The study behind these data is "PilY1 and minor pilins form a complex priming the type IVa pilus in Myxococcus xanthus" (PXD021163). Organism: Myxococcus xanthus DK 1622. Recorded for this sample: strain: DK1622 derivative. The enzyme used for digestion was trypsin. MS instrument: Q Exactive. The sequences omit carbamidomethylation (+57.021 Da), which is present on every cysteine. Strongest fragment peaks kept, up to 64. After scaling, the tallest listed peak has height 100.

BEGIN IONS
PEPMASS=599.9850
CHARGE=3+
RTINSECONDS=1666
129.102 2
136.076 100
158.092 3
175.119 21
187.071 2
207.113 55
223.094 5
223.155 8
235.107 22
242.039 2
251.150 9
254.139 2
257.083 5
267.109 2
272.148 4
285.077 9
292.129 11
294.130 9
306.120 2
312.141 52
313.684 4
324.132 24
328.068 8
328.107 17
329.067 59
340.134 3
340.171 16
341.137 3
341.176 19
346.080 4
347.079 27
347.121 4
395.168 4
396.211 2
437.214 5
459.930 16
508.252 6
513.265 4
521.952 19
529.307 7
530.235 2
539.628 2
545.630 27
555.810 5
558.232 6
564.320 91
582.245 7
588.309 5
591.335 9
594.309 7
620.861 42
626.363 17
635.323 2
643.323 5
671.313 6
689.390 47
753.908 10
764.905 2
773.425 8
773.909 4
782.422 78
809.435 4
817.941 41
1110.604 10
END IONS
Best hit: YAGEHLPTRFPPTGVR (low) or YAGEHIPTRFPPTGVR (low)
The sequence fits with Ile and with Leu.
Peak labels (first sequence):
175.119  y1
529.307  y5
626.363  y6
313.684  y6^2
773.425  y7
564.320  y10^2
620.861  y11^2
689.390  y12^2
753.908  y13^2
782.422  y14^2
521.952  y14^3
817.941  y15^2
545.630  y15^3
235.107  b2
292.129  b3
558.232  b5
671.313  b6
513.265  b9^2
635.323  b11^2
158.092  y1-17
1110.604  y10-17
555.810  y10-17^2
773.909  y14-17^2
809.435  y15-17^2
207.113  a2
530.235  a5
643.323  a6
594.309  precursor-17^3
187.071  int(GE)
223.155  int(HL-28)
251.150  int(HL)
267.109  int(EH)
306.120  int(GEH-18)
324.132  int(GEH)
395.168  int(AGEH)
437.214  int(GEHL)
136.076  Y immonium